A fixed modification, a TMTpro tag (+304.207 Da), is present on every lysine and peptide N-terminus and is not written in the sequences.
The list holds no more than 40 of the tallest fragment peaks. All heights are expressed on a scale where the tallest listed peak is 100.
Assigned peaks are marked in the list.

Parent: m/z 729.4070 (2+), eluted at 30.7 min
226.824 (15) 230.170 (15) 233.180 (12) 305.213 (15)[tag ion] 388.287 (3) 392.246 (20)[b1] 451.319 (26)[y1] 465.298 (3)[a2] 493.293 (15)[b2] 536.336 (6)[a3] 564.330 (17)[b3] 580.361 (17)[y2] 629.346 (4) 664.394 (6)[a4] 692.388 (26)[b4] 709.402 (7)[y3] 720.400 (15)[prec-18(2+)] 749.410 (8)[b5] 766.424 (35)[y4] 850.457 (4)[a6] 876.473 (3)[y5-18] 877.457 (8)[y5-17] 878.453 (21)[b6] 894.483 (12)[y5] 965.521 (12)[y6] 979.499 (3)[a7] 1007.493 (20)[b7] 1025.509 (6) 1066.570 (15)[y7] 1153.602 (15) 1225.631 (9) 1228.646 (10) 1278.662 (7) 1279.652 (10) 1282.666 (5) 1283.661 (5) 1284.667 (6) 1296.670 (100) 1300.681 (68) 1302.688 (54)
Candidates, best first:
1) STAQGEEK, probability 0.99
Elemental formula: C49[13C]14H106N12[15N]4O22
Share of listed intensity explained: 48%
Cleavages seen: 7 of 7
From protein: Uncharacterized protein (Bd1448, Q6MN17)
Position in protein: 326-333
Organism: Bdellovibrio bacteriovorus
Observed mass: 1456.799 Da
Order not shown by the fragments: none

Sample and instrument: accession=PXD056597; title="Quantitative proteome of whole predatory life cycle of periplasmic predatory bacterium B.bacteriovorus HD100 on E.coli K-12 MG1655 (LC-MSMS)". The sample analysed here came from Bdellovibrio bacteriovorus HD100. Conditions of this sample: strain: HD100 and K-12 MG1655; material: cell pellet; genotype: wild type; medium: Ca/HEPES buffer. Proteins were cut into peptides with trypsin. For these measurements the instrument was Orbitrap Fusion Lumos.